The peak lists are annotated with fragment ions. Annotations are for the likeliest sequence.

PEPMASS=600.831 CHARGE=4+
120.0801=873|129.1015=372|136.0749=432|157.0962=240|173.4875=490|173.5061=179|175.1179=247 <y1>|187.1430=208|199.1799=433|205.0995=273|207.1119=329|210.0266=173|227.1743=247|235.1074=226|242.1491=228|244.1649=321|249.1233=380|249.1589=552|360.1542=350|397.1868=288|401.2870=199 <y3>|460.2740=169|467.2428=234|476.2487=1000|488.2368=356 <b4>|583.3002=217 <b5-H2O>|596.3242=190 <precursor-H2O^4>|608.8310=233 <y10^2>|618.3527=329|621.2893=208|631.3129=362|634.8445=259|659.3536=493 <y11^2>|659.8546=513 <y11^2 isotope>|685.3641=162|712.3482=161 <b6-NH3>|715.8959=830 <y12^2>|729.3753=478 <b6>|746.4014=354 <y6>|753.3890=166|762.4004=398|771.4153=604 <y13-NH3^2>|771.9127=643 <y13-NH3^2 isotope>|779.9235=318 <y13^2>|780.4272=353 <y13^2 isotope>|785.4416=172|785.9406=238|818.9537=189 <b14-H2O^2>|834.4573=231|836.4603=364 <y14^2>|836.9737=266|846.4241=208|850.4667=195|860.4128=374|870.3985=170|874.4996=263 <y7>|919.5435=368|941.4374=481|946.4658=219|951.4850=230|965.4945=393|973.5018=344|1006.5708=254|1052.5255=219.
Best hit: KETELQLQLTDNLKETDLLR (prob. 0.99)
Mods: none
Theoretical neutral mass: 2399.2908 Da
Matched intensity: 33%
Organism: Mus musculus

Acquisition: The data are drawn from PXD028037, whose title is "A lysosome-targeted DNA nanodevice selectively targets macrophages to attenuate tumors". Sample origin: Mus musculus. Cells lysed in 4% sodium deoxycholate, reduced with DTT, alkylated with iodoacetamide, trypsin digested overnight, SDC removed by TFA precipitation, desalted on Oasis HLB µElution plate; LC-MS/MS on Orbitrap Fusion Lumos. The proteins underwent trypsin digestion. Instrument used: Orbitrap Fusion Lumos. Fragmentation used: HCD.